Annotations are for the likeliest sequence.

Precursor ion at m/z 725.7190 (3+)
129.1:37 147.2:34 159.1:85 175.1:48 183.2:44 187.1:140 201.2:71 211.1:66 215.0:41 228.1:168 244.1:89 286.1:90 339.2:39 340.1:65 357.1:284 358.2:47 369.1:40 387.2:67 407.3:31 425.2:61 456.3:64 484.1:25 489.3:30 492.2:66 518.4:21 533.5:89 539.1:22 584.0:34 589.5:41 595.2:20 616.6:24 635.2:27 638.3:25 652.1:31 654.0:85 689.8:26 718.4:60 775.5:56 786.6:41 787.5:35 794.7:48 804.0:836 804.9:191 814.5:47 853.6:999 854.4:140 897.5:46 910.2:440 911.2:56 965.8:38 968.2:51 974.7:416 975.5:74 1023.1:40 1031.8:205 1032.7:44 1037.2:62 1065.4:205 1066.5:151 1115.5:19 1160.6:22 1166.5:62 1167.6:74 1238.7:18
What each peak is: 175.1 (y1 +R); 492.2 (y4 +VFA); 489.3 (y8(2+)); 589.5 (y10(2+) +TV); 654.0 (y11(2+) +E); 718.4 (y12(2+) +E); 775.5 (y13(2+) +N); 804.0 (y14(2+) +G); 853.6 (y15(2+) +V); 910.2 (y16(2+) +I); 974.7 (y17(2+) +E); 1031.8 (y18(2+) +N); 228.1 (b2 +LN); 357.1 (b3 +E); 211.1 (b2-NH3); 339.2 (b3-H2O); 340.1 (b3-NH3); 358.2 (b3 13C)
Top candidate: LNEIVGNEETVSRLEVFAR 0.99
Precursor mass error: +0.9 ppm
Matched intensity: 59%
Backbone bonds with an ion: 12 of 18
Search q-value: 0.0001
Observed mass: 2174.135 Da

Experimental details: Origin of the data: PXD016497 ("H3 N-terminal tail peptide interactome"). The sample comes from Xenopus laevis. Protease used: trypsin. Setup: Orbitrap Fusion, HCD. Expect fragment mass errors of up to 0.5 m/z.